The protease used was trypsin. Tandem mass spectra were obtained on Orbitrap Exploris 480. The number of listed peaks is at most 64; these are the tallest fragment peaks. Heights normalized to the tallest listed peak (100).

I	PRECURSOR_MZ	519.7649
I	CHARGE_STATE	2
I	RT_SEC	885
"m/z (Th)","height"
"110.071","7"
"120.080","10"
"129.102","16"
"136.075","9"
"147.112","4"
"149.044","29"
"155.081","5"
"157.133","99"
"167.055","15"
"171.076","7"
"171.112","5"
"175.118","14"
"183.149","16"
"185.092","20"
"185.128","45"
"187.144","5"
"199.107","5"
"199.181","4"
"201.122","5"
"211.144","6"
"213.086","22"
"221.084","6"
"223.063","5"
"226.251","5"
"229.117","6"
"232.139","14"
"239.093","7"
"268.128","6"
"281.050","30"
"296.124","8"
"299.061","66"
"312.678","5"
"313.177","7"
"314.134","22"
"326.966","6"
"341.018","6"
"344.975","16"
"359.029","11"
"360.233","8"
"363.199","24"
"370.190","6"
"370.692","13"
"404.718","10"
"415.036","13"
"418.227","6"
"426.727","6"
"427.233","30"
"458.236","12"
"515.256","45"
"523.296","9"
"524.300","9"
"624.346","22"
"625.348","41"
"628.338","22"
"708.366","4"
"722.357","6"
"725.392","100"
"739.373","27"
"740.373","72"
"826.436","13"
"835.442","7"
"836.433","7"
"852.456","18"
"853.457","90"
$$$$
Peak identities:
- 175.118: y1
- 232.139: y2
- 458.236: y4
- 515.256: y5
- 628.338: y6
- 725.392: y7
- 363.199: y7^2
- 826.436: y8
- 213.086: b2
- 314.134: b3
- 708.366: y7-NH3
- 404.718: y8-H2O^2
- 296.124: b3-H2O
- 185.092: a2
Rank 1: DPTPLGPEGR
Confidence: confident, 99%
Modified residues: none | Chemical formula: C44H71N13O16 | Monoisotopic mass: 1037.5142 Da | Error: +1.0 ppm | Intensity explained: 28% | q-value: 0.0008 | Neutral mass: 1037.515 Da | Specificity: one end was not made by the enzyme | Stretches of unproven order: D1-P2, P7-E8